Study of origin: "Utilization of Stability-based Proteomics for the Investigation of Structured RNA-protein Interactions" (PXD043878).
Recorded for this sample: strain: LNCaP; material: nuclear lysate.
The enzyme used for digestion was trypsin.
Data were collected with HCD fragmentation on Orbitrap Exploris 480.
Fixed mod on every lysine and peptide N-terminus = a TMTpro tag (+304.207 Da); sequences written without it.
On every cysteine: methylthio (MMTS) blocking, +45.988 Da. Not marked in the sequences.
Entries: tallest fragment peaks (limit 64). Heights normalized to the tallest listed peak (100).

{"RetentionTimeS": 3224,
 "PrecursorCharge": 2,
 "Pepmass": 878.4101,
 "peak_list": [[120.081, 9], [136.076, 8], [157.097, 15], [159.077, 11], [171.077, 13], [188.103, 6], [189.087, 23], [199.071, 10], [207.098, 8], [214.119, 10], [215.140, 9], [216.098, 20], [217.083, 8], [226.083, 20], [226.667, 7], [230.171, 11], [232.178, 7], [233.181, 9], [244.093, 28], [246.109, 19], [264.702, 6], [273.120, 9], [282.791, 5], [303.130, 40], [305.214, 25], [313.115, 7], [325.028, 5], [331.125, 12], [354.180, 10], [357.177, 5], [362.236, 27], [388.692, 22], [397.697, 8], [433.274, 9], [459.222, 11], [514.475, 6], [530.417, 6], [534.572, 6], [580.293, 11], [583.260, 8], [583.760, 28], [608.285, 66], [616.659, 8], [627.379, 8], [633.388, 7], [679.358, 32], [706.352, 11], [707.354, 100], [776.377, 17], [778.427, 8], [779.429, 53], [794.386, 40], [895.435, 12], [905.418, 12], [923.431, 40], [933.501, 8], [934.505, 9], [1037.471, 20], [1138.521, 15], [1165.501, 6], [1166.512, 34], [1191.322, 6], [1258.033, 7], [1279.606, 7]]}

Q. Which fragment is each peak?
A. y2 +TS 207.098, b1 +G 362.236, b3 +PC 608.285, b4 +V 707.354, b5 +S 794.386, b6 +E 923.431, b7 +N 1037.471, b8 +E 1166.512, b9 +L 1279.606, y2-H2O 189.087, y3-H2O 246.109, y4-H2O 303.130, y6-H2O 459.222, b5-H2O 776.377, b6-H2O 905.418, a3 580.293, a4 679.358, a6 895.435, a8 1138.521, int GV 157.097, int GT 159.077, int SE-H2O 199.071, int GVG 214.119, int GGT 216.098, int SE 217.083, int EN-H2O 226.083, int EN 244.093, int SEN-H2O 313.115, int SEN 331.125, int NEL 357.177, intact tag 305.214

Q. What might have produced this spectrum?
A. {"GPCVSENELGVGGTS": "secure"}